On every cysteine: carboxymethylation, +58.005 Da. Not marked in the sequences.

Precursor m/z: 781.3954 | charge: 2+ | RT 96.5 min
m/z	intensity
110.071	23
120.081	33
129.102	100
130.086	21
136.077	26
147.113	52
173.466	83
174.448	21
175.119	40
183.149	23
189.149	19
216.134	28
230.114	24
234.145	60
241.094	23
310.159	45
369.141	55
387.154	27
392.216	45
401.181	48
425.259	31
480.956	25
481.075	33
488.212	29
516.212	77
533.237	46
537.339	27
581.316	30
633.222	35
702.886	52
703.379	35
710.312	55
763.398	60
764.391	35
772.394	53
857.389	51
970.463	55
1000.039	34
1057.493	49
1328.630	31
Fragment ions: 147.113 [y1 +K], 234.145 [y2 +S], 392.216 [y4 +SA], 581.316 [y11++], 702.886 [y13++ +SR], 401.181 [b3 +[+27.9949]-ESR], 710.312 [b6 +PPD], 857.389 [b7 +F], 970.463 [b8 +I], 1057.493 [b9 +S], 1328.630 [b12 +ISA], 129.102 [y1-H2O], 130.086 [y1-NH3], 216.134 [y2-H2O], 772.394 [precursor-H2O++], 120.081 [imm(F)]
Top candidate: [+27.9949]-ESRPPDFISISASK
Probability correct: 80%
Runners-up: other, 20%

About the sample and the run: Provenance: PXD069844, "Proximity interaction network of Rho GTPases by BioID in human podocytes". Sample species: Homo sapiens. The sample: material: immortalized podocytes, streptavidin pulldown; treatment: BioID bait Cdc42; genotype: wild type. The peptides result from digestion with trypsin. The data come from Orbitrap Fusion.